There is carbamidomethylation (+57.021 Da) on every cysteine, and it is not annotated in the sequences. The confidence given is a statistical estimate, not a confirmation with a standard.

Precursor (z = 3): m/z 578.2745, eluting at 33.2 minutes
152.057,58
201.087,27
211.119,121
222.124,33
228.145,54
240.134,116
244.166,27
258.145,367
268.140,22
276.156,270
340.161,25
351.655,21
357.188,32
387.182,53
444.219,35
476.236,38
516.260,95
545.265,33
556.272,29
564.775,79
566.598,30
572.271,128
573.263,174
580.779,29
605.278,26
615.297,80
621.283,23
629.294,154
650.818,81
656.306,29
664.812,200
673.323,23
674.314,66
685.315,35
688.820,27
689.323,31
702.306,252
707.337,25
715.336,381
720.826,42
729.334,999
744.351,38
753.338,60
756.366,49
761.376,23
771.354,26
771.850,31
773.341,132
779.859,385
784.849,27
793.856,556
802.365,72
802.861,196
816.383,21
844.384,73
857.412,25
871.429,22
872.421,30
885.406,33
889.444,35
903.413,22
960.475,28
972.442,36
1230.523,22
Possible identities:
* ARESEEAAQREAEEK, probability 99%
Molecular formula: C68H113N23O30; Calculated mass: 1731.8024 Da; Mass error: -0.4 ppm; Backbone bonds with an ion: 13 of 14; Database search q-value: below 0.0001; Organism: Ruegeria pomeroyi; Measured neutral mass: 1731.802 Da; Order taken from the database: A1-R2
Identified fragments: [(276.156, "y2"), (476.236, "y4"), (605.278, "y5"), (761.376, "y6"), (889.444, "y7"), (960.475, "y8"), (516.260, "y9++"), (580.779, "y10++"), (688.820, "y12++"), (753.338, "y13++"), (228.145, "b2"), (357.188, "b3"), (444.219, "b4"), (573.263, "b5"), (702.306, "b6"), (351.655, "b6++"), (773.341, "b7"), (844.384, "b8"), (972.442, "b9"), (564.775, "b10++"), (629.294, "b11++"), (664.812, "b12++"), (729.334, "b13++"), (793.856, "b14++"), (258.145, "y2-H2O"), (744.351, "y6-NH3"), (871.429, "y7-H2O"), (872.421, "y7-NH3"), (211.119, "b2-NH3"), (340.161, "b3-NH3"), (656.306, "b12-NH3++"), (720.826, "b13-NH3++"), (784.849, "b14-H2O++"), (545.265, "a5"), (674.314, "a6"), (816.383, "a8"), (572.271, "precursor-H2O+++"), (201.087, "int(EA)"), (689.323, "y12++ 13C")]

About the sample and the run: Species listed for the study: Alteromonas macleodii and Ruegeria pomeroyi DSS-3. Sample details: strain: DSS-3; material: cells; medium: glucose + acetate. The protease used was trypsin. Data were collected on Orbitrap Fusion.